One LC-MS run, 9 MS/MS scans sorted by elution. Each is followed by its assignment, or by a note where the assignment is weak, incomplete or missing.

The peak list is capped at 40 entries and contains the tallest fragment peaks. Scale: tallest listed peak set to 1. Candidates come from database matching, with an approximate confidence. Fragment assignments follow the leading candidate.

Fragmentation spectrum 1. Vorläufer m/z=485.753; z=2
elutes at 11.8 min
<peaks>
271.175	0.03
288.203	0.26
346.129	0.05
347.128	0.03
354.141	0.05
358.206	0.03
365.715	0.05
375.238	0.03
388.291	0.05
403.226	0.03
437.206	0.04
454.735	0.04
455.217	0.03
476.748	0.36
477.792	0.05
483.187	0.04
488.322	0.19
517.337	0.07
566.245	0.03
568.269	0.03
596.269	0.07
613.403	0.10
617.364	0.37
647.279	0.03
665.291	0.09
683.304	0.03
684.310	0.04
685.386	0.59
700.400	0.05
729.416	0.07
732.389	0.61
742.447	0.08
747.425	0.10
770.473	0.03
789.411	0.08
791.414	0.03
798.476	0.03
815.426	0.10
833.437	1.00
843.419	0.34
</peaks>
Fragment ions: 288.20: y2, 375.24: y3, 488.32: y4, 617.36: y5, 833.44: y7, 354.14: b3, 483.19: b4, 596.27: b5, 683.30: b6, 271.18: y2-NH3, 358.21: y3-NH3, 700.40: y6-H2O, 815.43: y7-H2O, 665.29: b6-H2O, 476.75: p-H2O 2+
Likeliest peptide: HDTEISIR, 0.95
Order taken from the database: D2-T3, I7-R8

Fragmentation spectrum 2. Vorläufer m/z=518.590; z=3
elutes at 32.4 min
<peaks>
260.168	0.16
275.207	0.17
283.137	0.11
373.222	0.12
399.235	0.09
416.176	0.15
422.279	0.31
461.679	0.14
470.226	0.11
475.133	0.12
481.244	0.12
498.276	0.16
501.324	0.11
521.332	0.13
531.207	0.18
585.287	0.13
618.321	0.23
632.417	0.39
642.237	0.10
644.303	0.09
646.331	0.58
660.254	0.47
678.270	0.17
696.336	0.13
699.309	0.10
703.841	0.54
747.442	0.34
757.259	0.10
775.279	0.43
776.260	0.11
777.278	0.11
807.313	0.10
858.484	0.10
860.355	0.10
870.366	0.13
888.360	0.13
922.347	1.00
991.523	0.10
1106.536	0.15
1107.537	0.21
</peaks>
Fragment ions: 275.21: y2, 422.28: y3, 260.17: y4 2+, 632.42: y5, 747.44: y6, 991.52: y8, 1106.54: y9, 646.33: y11 2+, 703.84: y12 2+, 678.27: b6, 807.31: b7, 922.35: b8, 461.68: b8 2+, 858.48: y7-H2O, 660.25: b6-H2O, 373.22: int PFK, 416.18: int DGKD, 475.13: int DDED, 1107.54: y9 isotope
Likeliest peptide: FDGKDDEDLPFKK, 0.99
Order taken from the database: G3-K4

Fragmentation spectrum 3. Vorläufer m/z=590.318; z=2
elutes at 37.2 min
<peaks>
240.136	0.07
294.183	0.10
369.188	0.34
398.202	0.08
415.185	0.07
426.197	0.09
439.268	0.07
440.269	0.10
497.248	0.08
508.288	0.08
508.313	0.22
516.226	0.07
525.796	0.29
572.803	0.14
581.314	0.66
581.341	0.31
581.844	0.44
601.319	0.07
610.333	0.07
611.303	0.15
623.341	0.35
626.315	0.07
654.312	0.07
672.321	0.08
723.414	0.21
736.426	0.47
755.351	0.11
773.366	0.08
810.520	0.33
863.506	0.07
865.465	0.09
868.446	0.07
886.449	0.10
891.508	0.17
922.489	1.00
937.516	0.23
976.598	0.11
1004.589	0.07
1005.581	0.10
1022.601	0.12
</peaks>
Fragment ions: 294.18: y2, 508.31: y4, 623.34: y5, 736.43: y6, 865.47: y7, 922.49: y8, 525.80: y9 2+, 672.32: b6, 773.37: b7, 886.45: b8, 240.14: b2-H2O, 426.20: b4-H2O, 654.31: b6-H2O, 755.35: b7-H2O, 868.45: b8-H2O, 581.31: p-H2O 2+, 415.19: int GEID
Likeliest peptide: EKGEIDTLFK, 0.99
Order taken from the database: F9-K10
Probably co-isolated: RPDQLIPAIR, 2+, precursor 589.85. Ions: 369.19: b3, 497.25: b4, 610.33: b5, 723.41: b6, 810.52: y7, 891.51: b8, 1004.59: b9, 1022.60: y9

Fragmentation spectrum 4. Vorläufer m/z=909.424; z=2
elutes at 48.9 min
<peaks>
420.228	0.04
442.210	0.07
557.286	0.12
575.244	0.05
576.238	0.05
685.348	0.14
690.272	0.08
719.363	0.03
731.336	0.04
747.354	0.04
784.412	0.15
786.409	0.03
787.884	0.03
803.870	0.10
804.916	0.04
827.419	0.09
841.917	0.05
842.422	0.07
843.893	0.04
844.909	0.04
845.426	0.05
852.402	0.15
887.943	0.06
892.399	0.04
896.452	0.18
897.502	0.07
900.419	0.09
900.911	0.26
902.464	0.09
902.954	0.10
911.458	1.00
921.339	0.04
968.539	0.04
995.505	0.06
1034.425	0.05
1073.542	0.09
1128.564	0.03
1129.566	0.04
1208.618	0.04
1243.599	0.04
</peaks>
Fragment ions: 420.23: y3, 557.29: y4, 685.35: y5, 784.41: y6, 897.50: y7, 968.54: y8, 1128.56: y9, 1243.60: y10, 803.87: y13 2+, 852.40: y14 2+, 575.24: b5, 690.27: b6, 921.34: b8, 1034.43: b9, 442.21: b4-H2O, 900.42: p-H2O 2+, 900.91: p-NH3 2+, 1129.57: y9 isotope
Likeliest peptide: NPTFDDC[+57.0215]AIVQHIC[+57.0215]K, 0.99
Order taken from the database: T3-D5, I13-K15

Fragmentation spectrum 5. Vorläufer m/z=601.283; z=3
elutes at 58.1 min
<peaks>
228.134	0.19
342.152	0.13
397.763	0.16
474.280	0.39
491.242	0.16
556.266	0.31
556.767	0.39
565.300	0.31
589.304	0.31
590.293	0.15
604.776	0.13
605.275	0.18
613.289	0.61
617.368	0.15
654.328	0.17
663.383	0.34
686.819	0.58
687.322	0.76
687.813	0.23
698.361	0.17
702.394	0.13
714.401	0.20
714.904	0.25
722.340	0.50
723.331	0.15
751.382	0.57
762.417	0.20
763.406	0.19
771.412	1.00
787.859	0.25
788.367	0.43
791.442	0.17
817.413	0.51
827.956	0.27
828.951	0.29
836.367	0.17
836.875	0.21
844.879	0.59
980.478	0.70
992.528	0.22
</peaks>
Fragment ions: 474.28: y4, 589.30: y5, 702.39: y6, 817.41: y7, 980.48: y8, 556.27: y9 2+, 613.29: y10 2+, 686.82: y11 2+, 722.34: y12 2+, 787.86: y13 2+, 844.88: y14 2+, 228.13: b2, 604.78: y10-NH3 2+, 836.37: y14-NH3 2+, 342.15: b3-NH3, 556.77: y9 2+ isotope, 605.28: y10-NH3 2+ isotope, 687.32: y11 2+ isotope, 788.37: y13 2+ isotope, 836.88: y14-NH3 2+ isotope
Likeliest peptide: LNMAFNMYDIDKNGR, 0.99
Order taken from the database: K12-R15

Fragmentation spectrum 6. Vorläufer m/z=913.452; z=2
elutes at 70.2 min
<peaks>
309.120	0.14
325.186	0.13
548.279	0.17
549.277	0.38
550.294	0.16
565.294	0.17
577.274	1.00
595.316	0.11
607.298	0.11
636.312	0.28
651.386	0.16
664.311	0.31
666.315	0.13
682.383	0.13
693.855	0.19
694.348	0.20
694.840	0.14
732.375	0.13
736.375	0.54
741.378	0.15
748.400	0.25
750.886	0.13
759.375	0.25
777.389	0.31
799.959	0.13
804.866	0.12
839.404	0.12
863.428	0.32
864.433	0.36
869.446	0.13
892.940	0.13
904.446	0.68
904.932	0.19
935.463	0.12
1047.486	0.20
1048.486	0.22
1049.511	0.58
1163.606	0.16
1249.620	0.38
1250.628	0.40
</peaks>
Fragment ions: 548.28: y4, 748.40: y6, 863.43: y7, 1049.51: y8, 1249.62: y10, 693.86: y11 2+, 577.27: b5, 664.31: b6, 777.39: b7, 741.38: y12-H2O 2+, 309.12: b3-H2O, 759.38: b7-H2O, 549.28: a5, 636.31: a6, 904.45: p-H2O 2+, 904.93: p-NH3 2+, 1250.63: y10 isotope
Likeliest peptide: [-17.0265]-QTNLHSLWDTVMIER, 0.99
Order taken from the database: Q1-L4, T10-V11, M12-R15

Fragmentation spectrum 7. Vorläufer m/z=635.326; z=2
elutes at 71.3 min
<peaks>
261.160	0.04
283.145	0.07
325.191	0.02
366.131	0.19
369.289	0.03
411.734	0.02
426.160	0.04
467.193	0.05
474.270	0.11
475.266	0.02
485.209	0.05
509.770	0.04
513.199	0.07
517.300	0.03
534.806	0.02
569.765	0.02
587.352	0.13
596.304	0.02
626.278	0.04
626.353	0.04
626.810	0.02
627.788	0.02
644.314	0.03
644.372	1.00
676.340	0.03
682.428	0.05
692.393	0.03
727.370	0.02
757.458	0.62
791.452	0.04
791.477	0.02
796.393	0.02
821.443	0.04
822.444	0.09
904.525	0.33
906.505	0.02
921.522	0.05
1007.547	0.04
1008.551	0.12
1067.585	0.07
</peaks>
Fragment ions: 474.27: y4, 587.35: y5, 644.37: y6, 757.46: y7, 904.53: y8, 1067.59: y9, 366.13: b3, 513.20: b4, 626.28: b5, 796.39: b7, 626.35: y6-H2O, 626.81: p-NH3 2+, 261.16: int FI
Likeliest peptide: SDYFIGLIGER, 0.99
Order taken from the database: S1-D2, I8-R11

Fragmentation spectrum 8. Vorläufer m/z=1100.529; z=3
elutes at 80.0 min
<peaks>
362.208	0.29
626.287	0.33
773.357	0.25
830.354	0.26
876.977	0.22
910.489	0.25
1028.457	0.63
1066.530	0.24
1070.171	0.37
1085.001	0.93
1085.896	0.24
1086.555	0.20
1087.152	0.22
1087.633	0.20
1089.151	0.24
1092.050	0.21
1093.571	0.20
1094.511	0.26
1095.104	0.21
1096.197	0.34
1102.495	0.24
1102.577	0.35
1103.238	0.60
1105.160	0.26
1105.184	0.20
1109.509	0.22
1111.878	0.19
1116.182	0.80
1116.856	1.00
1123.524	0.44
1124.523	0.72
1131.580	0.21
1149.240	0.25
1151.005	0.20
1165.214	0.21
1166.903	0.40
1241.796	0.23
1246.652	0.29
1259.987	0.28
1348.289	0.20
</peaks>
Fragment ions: 362.21: y3, 1131.58: y10, 626.29: b7, 773.36: b8, 1028.46: b18 2+, 1085.00: b19 2+, 1124.52: b20-H2O 2+, 1094.51: p-H2O 3+
Likeliest peptide: HATSGTAFPQC[+57.0215]QFDHWALLPGEPFELNTK, 0.60; or something unlisted, 0.40

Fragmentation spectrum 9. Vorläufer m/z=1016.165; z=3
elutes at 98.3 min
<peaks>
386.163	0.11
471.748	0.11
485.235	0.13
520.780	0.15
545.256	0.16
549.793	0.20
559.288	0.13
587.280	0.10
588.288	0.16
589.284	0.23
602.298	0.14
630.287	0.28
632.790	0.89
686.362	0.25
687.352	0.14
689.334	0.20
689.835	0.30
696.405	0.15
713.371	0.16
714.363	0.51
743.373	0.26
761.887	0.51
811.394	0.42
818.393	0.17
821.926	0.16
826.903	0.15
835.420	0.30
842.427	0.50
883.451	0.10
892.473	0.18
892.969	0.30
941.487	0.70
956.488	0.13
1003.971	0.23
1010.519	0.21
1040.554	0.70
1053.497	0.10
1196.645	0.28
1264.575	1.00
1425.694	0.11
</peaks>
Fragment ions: 588.29: y4, 687.35: y5, 818.39: y6, 1264.58: y10, 632.79: y10 2+, 689.33: y11 2+, 811.39: y13 2+, 1003.97: y17 2+, 1053.50: y18 2+, 941.49: b9, 1040.55: b10, 1196.65: b12, 689.84: y11 2+ isotope
Likeliest peptide: C[+57.0215]ALAQGVQIVGVNDPFIPADYMVYMFK, 0.90
Order taken from the database: C1-I9, G11-V12, N13-D14, P15-F16, P18-Y21, Y24-K27

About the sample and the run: The biological material was derived from Adineta vaga. Sample details: material: whole animal soluble protein extract. Enzyme used for proteolysis: trypsin. Mass spectrometer used: timsTOF Pro.